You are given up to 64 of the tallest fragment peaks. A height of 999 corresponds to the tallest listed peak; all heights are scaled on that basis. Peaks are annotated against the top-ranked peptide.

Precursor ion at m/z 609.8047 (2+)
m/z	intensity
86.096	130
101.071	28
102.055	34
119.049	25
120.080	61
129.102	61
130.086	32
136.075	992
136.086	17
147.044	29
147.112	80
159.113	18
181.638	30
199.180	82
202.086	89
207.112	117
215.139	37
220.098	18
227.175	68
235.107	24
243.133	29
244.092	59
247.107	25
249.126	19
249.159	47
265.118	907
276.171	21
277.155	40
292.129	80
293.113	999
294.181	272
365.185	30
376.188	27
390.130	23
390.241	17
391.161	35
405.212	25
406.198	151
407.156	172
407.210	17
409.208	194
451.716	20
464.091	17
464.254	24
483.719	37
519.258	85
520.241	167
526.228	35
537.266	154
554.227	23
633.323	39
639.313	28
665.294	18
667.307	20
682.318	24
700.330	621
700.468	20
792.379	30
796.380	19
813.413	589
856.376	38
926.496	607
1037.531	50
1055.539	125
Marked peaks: 86.096 is imm L/I, 101.071 is imm Q, 102.055 is imm E, 120.080 is imm F, 129.102 is y1-H2O, 130.086 is y1-NH3, 136.075 is imm Y, 147.112 is y1, 199.180 is IL-CO internal, 215.139 is EI-CO internal, 227.175 is IL internal, 243.133 is EI internal, 244.092 is QD internal, 265.118 is a2, 276.171 is y2-H2O, 277.155 is y2-NH3, 292.129 is YQ internal, 293.113 is b2, 294.181 is y2, 390.241 is ILY internal, 391.161 is QDF internal, 405.212 is LYQ internal, 406.198 is b3, 407.156 is YQD internal, 407.210 is y6++, 409.208 is y3, 519.258 is y4-H2O, 520.241 is y4-NH3, 537.266 is y4, 554.227 is YQDF internal, 682.318 is y5-H2O, 700.330 is y5, 796.380 is y6-NH3, 813.413 is y6, 926.496 is y7, 1037.531 is y8-H2O, 1055.539 is y8
Match: YEILYQDFK (prob. 99%)
Modifications: none | Molecular formula: C59H83N11O17 | Calculated monoisotopic mass: 1217.5968 Da | Error: -1.6 ppm | Share of listed intensity explained: 89% | Backbone bonds with an ion: 8 of 8 | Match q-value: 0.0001 | Observed mass: 1217.595 Da | Peptide ends: one end was not made by the enzyme | Residues whose order the peaks leave open: none

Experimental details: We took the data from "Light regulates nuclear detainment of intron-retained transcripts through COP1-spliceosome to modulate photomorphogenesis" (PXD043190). Sample organism: Arabidopsis thaliana. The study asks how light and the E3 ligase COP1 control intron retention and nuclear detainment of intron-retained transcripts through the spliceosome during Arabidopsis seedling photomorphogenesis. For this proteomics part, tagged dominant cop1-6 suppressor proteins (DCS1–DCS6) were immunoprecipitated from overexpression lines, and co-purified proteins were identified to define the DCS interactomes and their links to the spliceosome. Recorded for this sample: genotype: DCS3 overexpression (HA tag); treatment: immunoprecipitation bait DCS3 (HA tag). Protein digestion was performed with trypsin. Measured on Orbitrap Fusion (HCD).